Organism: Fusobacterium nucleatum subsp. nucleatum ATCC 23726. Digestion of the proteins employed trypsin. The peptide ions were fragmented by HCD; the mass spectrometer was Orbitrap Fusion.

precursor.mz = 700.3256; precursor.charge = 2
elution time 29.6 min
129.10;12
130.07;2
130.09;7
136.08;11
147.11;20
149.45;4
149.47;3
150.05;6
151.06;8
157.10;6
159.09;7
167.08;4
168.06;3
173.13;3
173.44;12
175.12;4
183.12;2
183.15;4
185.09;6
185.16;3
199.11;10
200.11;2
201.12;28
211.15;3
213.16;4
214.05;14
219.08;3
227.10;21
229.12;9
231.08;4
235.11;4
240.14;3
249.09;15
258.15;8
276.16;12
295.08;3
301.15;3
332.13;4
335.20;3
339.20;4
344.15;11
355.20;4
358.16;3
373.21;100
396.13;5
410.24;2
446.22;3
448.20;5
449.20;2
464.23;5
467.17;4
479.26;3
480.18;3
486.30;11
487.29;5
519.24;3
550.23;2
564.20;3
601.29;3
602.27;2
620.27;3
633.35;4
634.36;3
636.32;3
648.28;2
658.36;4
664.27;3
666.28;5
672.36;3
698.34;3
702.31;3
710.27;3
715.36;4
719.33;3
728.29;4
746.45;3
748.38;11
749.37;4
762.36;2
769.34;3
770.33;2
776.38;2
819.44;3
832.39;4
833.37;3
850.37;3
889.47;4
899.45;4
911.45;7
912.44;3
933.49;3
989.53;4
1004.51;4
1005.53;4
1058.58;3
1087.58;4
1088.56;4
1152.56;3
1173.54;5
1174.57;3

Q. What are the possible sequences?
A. TM(+15.99)M(+15.99)ANFWIPEK (almost certain)

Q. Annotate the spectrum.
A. 373.21 (y3), 147.11 (y1), 249.09 (b2), 129.10 (y1-H2O), 276.16 (y2), 486.30 (y4), 258.15 (y2-H2O), 130.09 (y1-NH3), 159.09 (imm(W)), 185.09 (b2-CH4SO), 448.20 (internal NFW), 396.13 (b3), 332.13 (b3-CH4SO), 231.08 (b2-H2O), 1004.51 (y8), 355.20 (y3-H2O), 467.17 (b4), 519.24 (internal ANFW), 710.27 (b6-H2O), 819.44 (y6), 933.49 (y7)

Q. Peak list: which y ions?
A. y1, y2, y3, y4, y6, y7 and y8.